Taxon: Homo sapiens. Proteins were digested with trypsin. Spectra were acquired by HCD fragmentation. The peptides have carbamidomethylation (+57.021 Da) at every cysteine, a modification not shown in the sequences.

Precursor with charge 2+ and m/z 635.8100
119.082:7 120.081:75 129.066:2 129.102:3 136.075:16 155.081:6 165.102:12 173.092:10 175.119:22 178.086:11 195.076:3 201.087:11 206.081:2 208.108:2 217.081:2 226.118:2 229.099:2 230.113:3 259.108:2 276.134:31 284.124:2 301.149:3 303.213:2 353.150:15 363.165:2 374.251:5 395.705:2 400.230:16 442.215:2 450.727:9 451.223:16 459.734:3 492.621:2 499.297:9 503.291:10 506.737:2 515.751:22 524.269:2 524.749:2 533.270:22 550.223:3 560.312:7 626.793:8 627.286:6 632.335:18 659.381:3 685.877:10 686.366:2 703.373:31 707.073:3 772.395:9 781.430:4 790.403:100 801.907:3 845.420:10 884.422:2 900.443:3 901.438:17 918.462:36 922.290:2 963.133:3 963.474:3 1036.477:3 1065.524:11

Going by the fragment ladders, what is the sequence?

The precursor at m/z 635.8100 with charge 2+ has a neutral mass of 1269.605 Da.

y ions in order from the C-terminus, measured from water plus a proton (19.018):
y1 175.119: +156.101 = R
y2 303.213: +128.094 = K
y3 374.251: +71.038 = A
y4 503.291: +129.040 = E
y5 632.335: +129.044 = E
y6 703.373: +71.038 = A
y7 790.403: +87.030 = S
y8 918.462: +128.059 = Q
y9 1065.524: +147.062 = F
Difference between MH+ and the last y ion: 205.09 = Y with the terminal +42.01

b series, read from the N-terminus, starting from a proton (1.007):
b1 206.081: +205.074 = Y with the terminal +42.01
b2 353.150: +147.069 = F

Record: peptide [Acetyl]-YFQSAEEAKR, matched; mass 1269.599 Da, calculated.

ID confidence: high
Peak identities: [(120.081, "imm(F)"), (136.075, "imm(Y)"), (173.092, "internal AE-28"), (175.119, "y1"), (178.086, "a1"), (201.087, "internal AE"), (206.081, "b1"), (276.134, "internal FQ"), (303.213, "y2"), (353.150, "b2"), (363.165, "internal FQS"), (374.251, "y3"), (395.705, "y7^2+"), (450.727, "y8-18^2+"), (451.223, "y8-17^2+"), (459.734, "y8^2+"), (503.291, "y4"), (533.270, "y9^2+"), (550.223, "b4-18"), (627.286, "precursor-17^2+"), (632.335, "y5"), (703.373, "y6"), (772.395, "y7-18"), (790.403, "y7"), (900.443, "y8-18"), (901.438, "y8-17"), (918.462, "y8"), (1065.524, "y9")]